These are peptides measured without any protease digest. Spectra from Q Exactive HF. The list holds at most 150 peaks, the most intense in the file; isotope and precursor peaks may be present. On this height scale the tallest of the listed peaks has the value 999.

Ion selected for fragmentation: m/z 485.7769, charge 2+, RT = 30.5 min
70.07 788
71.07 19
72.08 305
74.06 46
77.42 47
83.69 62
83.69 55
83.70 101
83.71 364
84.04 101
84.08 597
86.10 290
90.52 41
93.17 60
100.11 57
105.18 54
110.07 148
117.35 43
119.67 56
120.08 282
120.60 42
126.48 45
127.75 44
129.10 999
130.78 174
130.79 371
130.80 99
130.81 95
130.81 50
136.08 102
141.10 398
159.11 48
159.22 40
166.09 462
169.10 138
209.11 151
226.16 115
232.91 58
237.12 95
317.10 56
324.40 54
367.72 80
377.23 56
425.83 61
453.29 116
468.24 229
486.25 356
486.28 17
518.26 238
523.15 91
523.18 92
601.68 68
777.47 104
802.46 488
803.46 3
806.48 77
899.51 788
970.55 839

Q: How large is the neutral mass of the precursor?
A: By the relation M = (m/z − 1.00728) × 2, M is 969.539 Da.

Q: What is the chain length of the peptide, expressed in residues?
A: The peptide is 9 residues long.

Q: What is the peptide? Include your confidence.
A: APKRPPSAF, probability 0.99

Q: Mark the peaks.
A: {"70.07": "imm(P)", "71.07": "imm(P) isotope", "84.08": "imm(K-NH3)", "120.08": "imm(F)", "141.10": "a2", "166.09": "y1", "169.10": "b2", "237.12": "y2", "367.72": "b7^2+", "453.29": "b4", "518.26": "y5", "802.46": "y7", "803.46": "y7 isotope", "899.51": "y8", "970.55": "prec"}

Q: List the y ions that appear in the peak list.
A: y1, y2, y5, y7 and y8.

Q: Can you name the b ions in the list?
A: b2, b4 and b7.

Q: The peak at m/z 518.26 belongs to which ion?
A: For m/z 518.26, the assignment is y5: the last 5 residues (PPSAF), charge 1+.

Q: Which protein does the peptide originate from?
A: High mobility group protein B1 (HMGB1, P09429), residues 94 to 102; number of other genes with the same peptide: 2.